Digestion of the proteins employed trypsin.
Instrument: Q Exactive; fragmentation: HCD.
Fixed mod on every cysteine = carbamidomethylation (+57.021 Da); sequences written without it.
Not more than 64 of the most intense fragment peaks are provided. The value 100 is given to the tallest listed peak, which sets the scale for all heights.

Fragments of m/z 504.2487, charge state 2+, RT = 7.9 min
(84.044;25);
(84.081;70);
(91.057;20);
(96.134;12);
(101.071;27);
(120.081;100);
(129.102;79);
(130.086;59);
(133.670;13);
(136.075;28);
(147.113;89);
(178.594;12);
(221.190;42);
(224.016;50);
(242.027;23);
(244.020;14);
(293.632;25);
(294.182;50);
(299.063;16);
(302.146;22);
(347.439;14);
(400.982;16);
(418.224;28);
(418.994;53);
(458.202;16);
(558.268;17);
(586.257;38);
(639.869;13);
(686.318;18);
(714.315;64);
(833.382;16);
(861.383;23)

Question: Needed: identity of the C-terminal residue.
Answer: K, that is, lysine.

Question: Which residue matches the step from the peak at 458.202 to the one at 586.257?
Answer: The separation is 128.055, consistent with glutamine (Q) at residue mass 128.059.

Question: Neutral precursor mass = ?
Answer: 1006.483 Da. Working: subtract the proton mass 1.00728 from the m/z, then multiply by 2.

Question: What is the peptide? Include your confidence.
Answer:
#1 GDREQQFK, probability 99%

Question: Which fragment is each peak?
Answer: [(84.044, "imm. E-18"), (84.081, "imm. K-17"), (101.071, "imm. Q"), (120.081, "imm. F"), (129.102, "y1-18"), (130.086, "y1-17"), (147.113, "y1"), (293.632, "b5^2"), (294.182, "y2"), (418.224, "y6^2"), (458.202, "b4"), (586.257, "b5"), (686.318, "a6"), (714.315, "b6"), (861.383, "b7")]

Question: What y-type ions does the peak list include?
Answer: y1, y2 and y6.

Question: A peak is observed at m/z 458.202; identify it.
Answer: Ion b4 is the peak at m/z 458.202: the first 4 residues (GDRE), charge 1+.

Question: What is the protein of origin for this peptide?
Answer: Probable xyloglucan endotransglucosylase/hydrolase protein 23 (XTH23, Q38910, Arabidopsis thaliana), residues 126 to 133 (shared; other genes: 2).

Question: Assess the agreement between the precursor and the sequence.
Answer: Calculation gives m/z 504.2489, hence an error of -0.4 ppm.